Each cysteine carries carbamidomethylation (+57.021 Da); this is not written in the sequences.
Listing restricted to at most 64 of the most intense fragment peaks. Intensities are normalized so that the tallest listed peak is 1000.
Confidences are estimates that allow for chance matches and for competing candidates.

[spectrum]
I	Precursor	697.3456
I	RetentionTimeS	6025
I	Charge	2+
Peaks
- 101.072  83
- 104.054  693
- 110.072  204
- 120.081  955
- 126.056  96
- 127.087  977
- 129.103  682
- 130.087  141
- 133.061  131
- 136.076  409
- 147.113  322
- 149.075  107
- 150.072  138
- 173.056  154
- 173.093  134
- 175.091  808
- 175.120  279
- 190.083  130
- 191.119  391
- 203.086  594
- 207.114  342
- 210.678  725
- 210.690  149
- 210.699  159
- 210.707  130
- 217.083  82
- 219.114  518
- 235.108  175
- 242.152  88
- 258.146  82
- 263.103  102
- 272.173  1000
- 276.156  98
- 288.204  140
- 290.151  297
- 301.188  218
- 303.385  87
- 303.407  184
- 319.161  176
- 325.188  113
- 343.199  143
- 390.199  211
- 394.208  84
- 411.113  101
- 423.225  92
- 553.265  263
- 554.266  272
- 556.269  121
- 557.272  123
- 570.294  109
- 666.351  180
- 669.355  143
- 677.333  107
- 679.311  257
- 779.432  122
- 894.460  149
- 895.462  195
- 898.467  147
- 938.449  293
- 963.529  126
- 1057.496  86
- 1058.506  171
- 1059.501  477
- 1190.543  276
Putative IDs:
1. AFAAGADIKEMVGN, probability 85%
2. anything else, probability 15%
PTMs: none | Monoisotopic mass: 1392.6708 Da | Error: +4.2 ppm | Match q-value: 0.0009 | Taxon: Drosophila melanogaster | Stretches of unproven order: A1-F2, A4-I8, K9-V12
Peak identities:
immonium F 120.081
immonium M 104.054
b2 219.114
a2 191.119
b3 290.151
y2-NH3 173.056
y1 133.061
y2 190.083
y6 677.333

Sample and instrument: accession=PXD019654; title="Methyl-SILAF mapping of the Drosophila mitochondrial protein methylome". Origin (species): Drosophila melanogaster. Digest: trypsin. The spectra were recorded with HCD fragmentation.